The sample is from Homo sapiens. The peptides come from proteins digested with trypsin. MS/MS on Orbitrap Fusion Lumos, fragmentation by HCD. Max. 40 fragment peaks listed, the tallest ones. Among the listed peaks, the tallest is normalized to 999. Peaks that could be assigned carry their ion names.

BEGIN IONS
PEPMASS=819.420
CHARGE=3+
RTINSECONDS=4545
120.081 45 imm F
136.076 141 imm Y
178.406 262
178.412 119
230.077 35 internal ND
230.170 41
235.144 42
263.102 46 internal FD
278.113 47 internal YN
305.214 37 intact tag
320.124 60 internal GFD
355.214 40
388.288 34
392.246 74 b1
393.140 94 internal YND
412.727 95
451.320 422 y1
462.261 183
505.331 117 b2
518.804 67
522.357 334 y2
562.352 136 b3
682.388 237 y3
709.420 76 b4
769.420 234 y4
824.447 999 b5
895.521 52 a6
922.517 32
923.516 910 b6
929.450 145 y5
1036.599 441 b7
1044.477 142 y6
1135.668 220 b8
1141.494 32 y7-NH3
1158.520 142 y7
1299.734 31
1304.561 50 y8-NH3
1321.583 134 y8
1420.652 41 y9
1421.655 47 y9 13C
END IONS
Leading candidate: (tmtpro)-SLGFDVIVYNDC(cam)SC(cam)AK(tmtpro) (99%)
Elemental formula: C95[13C]14H172N22[15N]4O33S2 | Calculated mass: 2455.2373 Da | Share of listed intensity explained: 85% | Backbone bonds with an ion: 15 of 15 | Protein's organism: Homo sapiens